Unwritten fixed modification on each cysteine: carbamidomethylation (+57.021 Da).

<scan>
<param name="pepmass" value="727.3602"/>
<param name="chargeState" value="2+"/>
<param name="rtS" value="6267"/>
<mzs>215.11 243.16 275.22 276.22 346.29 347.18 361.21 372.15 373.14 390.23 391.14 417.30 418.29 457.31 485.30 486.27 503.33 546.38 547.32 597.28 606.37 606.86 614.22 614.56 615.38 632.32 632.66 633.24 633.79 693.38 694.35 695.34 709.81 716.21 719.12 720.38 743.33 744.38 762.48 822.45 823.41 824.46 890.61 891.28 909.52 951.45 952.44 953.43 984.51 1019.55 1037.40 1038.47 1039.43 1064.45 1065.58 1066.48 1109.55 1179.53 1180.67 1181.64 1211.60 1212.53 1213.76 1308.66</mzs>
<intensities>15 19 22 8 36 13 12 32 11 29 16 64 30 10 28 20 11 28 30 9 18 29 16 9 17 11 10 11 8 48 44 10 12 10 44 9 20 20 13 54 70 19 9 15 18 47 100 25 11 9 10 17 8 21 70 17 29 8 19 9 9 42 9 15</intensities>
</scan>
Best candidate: ELFLEEFEAAQK, almost certain
PTMs: none
Chemical formula: C67H100N14O22
Calculated mass: 1452.7137 Da
Precursor error: -5.4 ppm
Protein: Calmodulin (AB1Y20_022751, A0AB34JJV4)
Species: Prymnesium parvum
Ion assignments:
ion	m/z
y4	417.30
y7	822.45
y6	693.38
y8	951.45
y3	346.29
b3-H2O	372.15
b3	390.23
y5	546.38
b4-H2O	485.30
y2	275.22
y9	1064.45
b6-H2O	743.33
b2	243.16
y10(2+)	606.37
a2	215.11
b4	503.33
b5	632.32
b3-H2O isotope	373.14
b8	1037.40
y10	1211.60
b8-H2O	1019.55
b10	1179.53

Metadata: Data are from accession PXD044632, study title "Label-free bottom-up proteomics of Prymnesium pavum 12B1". Sample species: Prymnesium parvum. Sample conditions: strain: 12B1; material: lyophilized cell pellet; extract: tryptic peptides (urea/SDS lysate). The digest was prepared with trypsin. Instrument: Orbitrap Fusion; fragmentation: CID. MS2 resolution: low (0.5 m/z tolerance).